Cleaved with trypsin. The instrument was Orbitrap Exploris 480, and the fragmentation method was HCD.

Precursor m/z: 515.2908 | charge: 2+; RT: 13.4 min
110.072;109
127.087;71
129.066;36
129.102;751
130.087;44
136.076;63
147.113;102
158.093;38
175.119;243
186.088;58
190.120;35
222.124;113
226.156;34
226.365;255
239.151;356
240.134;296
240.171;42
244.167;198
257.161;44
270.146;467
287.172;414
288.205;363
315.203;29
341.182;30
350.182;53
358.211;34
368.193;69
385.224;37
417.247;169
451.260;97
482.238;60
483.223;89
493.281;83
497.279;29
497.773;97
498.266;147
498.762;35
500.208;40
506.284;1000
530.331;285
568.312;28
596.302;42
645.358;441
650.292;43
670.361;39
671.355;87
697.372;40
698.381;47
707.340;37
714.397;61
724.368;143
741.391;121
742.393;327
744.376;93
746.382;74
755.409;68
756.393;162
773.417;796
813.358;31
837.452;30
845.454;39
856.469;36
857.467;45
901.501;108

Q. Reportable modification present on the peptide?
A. None to report.

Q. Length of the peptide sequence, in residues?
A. 8 residues long.

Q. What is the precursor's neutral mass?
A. 1028.567 Da = 2 × (m/z − 1.00728).

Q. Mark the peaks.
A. y1 +R (175.119); y2 +I (288.205); y3 +E (417.247); y4 +L (530.331); y5 +D (645.358); y6 +Q (773.417); y7++ +K (451.260); b2 +QK (257.161); b3 +Q (385.224); y1-NH3 (158.093); y6-H2O (755.409); y6-NH3 (756.393); b2-H2O (239.151); b2-NH3 (240.134); b3-NH3 (368.193); b4-H2O (482.238); b4-NH3 (483.223); b5-NH3 (596.302); b6-H2O (724.368); b7-H2O (837.452); prec-H2O++ (506.284)

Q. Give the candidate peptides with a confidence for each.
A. QKQDLEIR [0.99]

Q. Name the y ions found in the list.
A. y1, y2, y3, y4, y5, y6 and y7.